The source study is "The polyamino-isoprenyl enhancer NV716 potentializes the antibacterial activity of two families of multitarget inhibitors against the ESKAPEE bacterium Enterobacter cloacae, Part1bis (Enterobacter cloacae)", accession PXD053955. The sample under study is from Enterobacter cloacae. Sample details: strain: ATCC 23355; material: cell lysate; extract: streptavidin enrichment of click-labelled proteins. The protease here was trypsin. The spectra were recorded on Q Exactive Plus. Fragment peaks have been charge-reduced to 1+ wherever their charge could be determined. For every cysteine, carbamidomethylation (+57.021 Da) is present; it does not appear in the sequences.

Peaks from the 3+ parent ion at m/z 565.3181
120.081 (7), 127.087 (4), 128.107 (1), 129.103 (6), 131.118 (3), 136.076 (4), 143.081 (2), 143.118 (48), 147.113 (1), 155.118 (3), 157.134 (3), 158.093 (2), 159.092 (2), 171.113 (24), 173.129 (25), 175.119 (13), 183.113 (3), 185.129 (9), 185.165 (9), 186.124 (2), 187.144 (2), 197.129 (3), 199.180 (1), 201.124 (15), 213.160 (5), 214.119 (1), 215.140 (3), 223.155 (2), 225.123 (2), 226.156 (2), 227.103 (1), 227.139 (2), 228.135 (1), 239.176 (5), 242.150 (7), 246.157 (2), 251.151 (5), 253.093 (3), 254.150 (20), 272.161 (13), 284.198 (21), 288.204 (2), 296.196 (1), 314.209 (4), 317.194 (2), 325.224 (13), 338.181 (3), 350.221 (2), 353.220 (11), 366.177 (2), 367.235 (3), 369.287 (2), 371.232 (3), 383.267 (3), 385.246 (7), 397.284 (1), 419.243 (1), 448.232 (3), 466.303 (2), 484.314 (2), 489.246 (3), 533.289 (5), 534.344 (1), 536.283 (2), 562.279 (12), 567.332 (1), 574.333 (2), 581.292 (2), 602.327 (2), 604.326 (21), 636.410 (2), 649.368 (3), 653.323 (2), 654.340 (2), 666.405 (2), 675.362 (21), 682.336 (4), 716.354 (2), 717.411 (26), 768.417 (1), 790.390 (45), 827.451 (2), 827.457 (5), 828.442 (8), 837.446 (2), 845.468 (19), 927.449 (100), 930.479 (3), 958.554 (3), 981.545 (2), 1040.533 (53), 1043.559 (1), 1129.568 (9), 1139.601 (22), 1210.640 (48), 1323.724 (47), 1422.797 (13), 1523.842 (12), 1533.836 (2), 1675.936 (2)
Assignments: 927.449 [y8]; 1040.533 [y9]; 1210.640 [y11]; 143.118 [a2]; 1323.724 [y12]; 790.390 [y7]; 173.129 [internal-TV-CO]; 171.113 [b2]; 1139.601 [y10]; 675.362 [y6]; 284.198 [internal-VIA]; 254.150 [b3-H2O]; 201.124 [internal-TV]; 175.119 [y1]; 272.161 [b3]; 1422.797 [y13]; 1523.842 [y14]; 562.279 [y5]; 353.220 [b4-H2O]; 185.165 [internal-VI-CO]; 185.129 [internal-IA]; 385.246 [internal-TVIA]; 213.160 [internal-VI]; 251.151 [internal-LH]; 314.209 [internal-LTV]; 183.113 [internal-TV-H2O]; 253.093 [internal-HD]; 215.140 [internal-LT]; 157.134 [internal-IA-CO]; 448.232 [y4]; 197.129 [internal-LT-H2O]; 383.267 [internal-VIAV]; 371.232 [b4]; 338.181 [y6++]; 366.177 [internal-LHD]; 317.194 [y3]; 466.303 [b5-H2O]; 158.093 [y1-NH3]; 143.081 [internal-AA]; 223.155 [internal-LH-CO]; 484.314 [b5]; 350.221 [internal-VLH]; 246.157 [y2]; 636.410 [b7-H2O]; 187.144 [internal-LT-CO]; 397.284 [internal-IAVL]; 228.135 [internal-IN]; 296.196 [internal-LTV-H2O]
Suggested sequence: GLTVIAVLHDINMAAR (99%)
Chemical formula: C74H128N22O21S | Mass error: -1.2 ppm | Matched intensity: 75% | Bonds covered: 14 of 15 | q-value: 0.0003 | Precursor neutral mass: 1692.932 Da | Residues whose order the peaks leave open: G1-L2